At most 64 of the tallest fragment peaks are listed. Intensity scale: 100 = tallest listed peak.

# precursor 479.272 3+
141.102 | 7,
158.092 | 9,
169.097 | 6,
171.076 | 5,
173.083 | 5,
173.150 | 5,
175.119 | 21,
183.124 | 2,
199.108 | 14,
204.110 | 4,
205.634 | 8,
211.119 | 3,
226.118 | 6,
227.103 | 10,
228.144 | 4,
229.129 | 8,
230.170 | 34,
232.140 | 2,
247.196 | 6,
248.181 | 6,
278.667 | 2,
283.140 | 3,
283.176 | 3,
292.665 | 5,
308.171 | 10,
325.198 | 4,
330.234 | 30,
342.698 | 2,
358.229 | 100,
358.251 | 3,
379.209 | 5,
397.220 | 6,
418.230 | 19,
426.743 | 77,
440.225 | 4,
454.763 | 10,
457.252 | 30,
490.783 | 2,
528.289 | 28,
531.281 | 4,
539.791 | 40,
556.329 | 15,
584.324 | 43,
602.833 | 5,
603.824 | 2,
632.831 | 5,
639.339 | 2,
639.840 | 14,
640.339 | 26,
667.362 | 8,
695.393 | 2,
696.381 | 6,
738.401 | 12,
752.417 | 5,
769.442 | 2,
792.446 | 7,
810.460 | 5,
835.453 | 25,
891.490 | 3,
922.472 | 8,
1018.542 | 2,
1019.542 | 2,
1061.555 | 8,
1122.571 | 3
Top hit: [TMT6plex]-QPEPARAPQGR, 99%
Formula: C58[13C]4H103N20[15N]O18; Theoretical neutral mass: 1434.7894 Da; Explained intensity: 78%; Protein: Thyroid receptor-interacting protein 6 (TRIP6, Q15654); Species: Homo sapiens; Observed mass: 1434.794 Da; Stretches of unproven order: P2-E3, P4-A5, P8-Q9
Assignments:
mz,ion
141.102,int(PA-CO)
158.092,y1-NH3
169.097,int(PA)
175.119,y1
199.108,int(PE-CO)
226.118,int(PQ)
227.103,int(PE)
228.144,int(AR)
229.129,y4++
230.170,intact tag
232.140,y2
283.140,int(PQG)
325.198,int(PAR)
330.234,a1
342.698,y6++
358.229,b1
418.230,y8-NH3++
426.743,y8++
440.225,y4-NH3
454.763,b6++
457.252,y4
528.289,y5
531.281,y10-NH3++
539.791,y10++
556.329,a3
584.324,b3
602.833,b9++
667.362,y6-NH3
738.401,y7-NH3
752.417,b5
835.453,y8-NH3
891.490,b6-NH3
1061.555,y10-NH3

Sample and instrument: The biological material was derived from Homo sapiens. Experimental condition: material: lung tissue; clinical group: never-smoker lung adenocarcinoma without EGFR or ALK alteration; extract: tryptic peptides, high-pH reversed-phase fraction, global proteome; fraction: 18. Proteins were cut into peptides with trypsin. MS instrument: Q Exactive | fragmentation: HCD.